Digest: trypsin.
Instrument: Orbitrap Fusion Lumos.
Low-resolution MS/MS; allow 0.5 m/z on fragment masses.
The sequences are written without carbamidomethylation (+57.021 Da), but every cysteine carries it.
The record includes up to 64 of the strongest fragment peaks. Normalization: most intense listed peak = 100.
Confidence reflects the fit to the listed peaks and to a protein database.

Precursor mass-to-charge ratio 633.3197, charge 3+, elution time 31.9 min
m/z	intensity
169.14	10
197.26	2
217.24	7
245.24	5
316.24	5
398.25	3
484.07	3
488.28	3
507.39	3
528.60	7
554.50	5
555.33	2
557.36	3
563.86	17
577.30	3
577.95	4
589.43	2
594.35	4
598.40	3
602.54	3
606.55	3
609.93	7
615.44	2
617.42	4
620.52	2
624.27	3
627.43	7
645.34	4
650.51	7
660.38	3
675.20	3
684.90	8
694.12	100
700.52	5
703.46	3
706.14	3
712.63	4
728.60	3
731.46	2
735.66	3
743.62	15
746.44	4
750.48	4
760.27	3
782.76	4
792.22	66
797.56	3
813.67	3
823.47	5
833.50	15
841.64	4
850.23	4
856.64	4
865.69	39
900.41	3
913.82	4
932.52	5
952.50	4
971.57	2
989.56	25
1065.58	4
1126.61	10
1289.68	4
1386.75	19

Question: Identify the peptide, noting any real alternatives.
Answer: {"APFPVPYHGVSEEEALR": 0.99}

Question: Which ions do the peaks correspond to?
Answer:
b2 169.14
b3 316.24
y4 488.28
y10^2 563.86
y5 617.42
y11^2 645.34
y12-18^2 684.90
y12^2 694.12
b13^2 706.14
y13^2 743.62
y6 746.44
y14^2 792.22
y7 833.50
y15^2 865.69
y8 932.52
y9-18 971.57
y9 989.56
b10 1065.58
y10 1126.61
y11 1289.68
y12 1386.75

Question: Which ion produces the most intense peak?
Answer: m/z 694.12: y12^2, the last 12 residues (PYHGVSEEEALR), charge 2+.

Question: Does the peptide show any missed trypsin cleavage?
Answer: None present.

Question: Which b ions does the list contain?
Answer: b2, b3, b10 and b13.

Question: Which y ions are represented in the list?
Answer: y4, y5, y6, y7, y8, y9, y10, y11, y12, y13, y14 and y15.